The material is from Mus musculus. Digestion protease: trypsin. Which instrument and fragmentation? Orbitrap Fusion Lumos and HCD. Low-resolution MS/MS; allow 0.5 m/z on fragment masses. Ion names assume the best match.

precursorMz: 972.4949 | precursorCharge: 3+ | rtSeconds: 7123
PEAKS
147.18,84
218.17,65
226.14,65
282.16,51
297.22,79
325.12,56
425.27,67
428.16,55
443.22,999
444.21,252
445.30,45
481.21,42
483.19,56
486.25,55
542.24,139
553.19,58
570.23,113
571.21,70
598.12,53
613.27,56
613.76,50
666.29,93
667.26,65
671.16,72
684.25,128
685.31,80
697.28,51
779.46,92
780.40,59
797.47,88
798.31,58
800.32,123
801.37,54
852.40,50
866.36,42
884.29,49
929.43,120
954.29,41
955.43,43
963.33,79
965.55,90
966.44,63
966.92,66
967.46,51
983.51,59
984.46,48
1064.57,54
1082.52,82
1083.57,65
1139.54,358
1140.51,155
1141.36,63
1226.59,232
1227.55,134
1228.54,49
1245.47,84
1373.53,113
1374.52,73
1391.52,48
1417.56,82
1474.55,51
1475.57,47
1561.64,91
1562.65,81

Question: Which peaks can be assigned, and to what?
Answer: y1+ at 147.18, y2+ at 218.17, y4+ at 443.22, y5+ at 542.24, y6+ at 671.16, y7+ at 800.32, y8+ at 929.43, y12+ at 1373.53, y13+ at 1474.55, y14+ at 1561.64, y18++ at 966.92, b4+ at 428.16, b6+ at 613.27, b7+ at 684.25, b8+ at 797.47, b9+ at 884.29, b10+ at 983.51, b11+ at 1082.52, b3-H2O+ at 282.16, b7-H2O+ at 666.29, b8-H2O+ at 779.46, b9-H2O+ at 866.36, b10-H2O+ at 965.55, b11-H2O+ at 1064.57, a10+ at 955.43, y10++ or b12++ at 570.23, y10+ or b12+ at 1139.54, y11+ or b13+ at 1226.59, y4+ isotope at 444.21, b8+ isotope at 798.31, y7+ isotope at 801.37, b11+ isotope at 1083.57, y12+ isotope at 1374.52, y13+ isotope at 1475.57, y14+ isotope at 1562.65

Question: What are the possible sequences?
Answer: LSVQGQAISVVGSQSTM(+15.99)SPLEEEVPQAK
Conf.: 99%

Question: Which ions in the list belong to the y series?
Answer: y1, y2, y4, y5, y6, y7, y8, y12, y13, y14 and y18.

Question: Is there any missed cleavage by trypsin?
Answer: No, none.